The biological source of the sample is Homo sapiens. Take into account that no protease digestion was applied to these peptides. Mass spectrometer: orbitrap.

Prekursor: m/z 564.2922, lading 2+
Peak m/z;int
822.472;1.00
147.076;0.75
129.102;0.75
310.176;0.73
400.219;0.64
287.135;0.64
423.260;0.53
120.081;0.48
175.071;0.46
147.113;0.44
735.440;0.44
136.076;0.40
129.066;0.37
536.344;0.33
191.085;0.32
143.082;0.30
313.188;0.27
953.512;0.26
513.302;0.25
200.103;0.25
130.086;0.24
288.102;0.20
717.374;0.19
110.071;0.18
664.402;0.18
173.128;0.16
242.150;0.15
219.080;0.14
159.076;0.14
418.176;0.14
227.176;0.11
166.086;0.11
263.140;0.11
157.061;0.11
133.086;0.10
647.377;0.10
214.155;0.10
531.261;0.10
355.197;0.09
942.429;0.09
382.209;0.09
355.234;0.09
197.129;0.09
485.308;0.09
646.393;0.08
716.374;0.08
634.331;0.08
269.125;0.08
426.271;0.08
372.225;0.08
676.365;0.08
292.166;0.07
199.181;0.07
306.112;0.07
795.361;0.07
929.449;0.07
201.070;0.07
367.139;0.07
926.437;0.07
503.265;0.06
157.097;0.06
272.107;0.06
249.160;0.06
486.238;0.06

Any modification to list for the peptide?
The answer is no.

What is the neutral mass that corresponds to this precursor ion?
Subtract 1.00728 from the m/z and multiply the result by 2: 1126.570 Da.

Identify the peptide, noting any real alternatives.
SSMSAQLLYK
Reliability: near certain, 99%
Other contenders: nothing close

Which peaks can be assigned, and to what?
y1 at 147.113, y2 at 310.176, y3 at 423.260, y4 at 536.344, y5 at 664.402, y6 at 735.440, y7 at 822.472, y8 at 953.512, b2 at 175.071, b3 at 306.112, y1-H2O at 129.102, y1-NH3 at 130.086, y2-H2O at 292.166, y5-NH3 at 647.377, b2-H2O at 157.061, b3-H2O at 288.102, a2 at 147.076, internal SA at 159.076, internal SM-CO at 191.085, internal LL-CO at 199.181, internal AQ at 200.103, internal SM-H2O at 201.070, internal QL-CO at 214.155, internal SM at 219.080, internal LL at 227.176, internal QL at 242.150, internal SAQ-H2O at 269.125, internal SAQ at 287.135, internal AQL at 313.188, internal QLL at 355.234, internal SAQL at 400.219, internal MSAQ at 418.176, internal AQLL at 426.271, imm Y at 136.076

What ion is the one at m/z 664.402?
Peak at m/z 664.402, assigned y5: the last 5 residues (QLLYK), charge 1+.

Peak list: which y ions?
y1, y2, y3, y4, y5, y6, y7 and y8.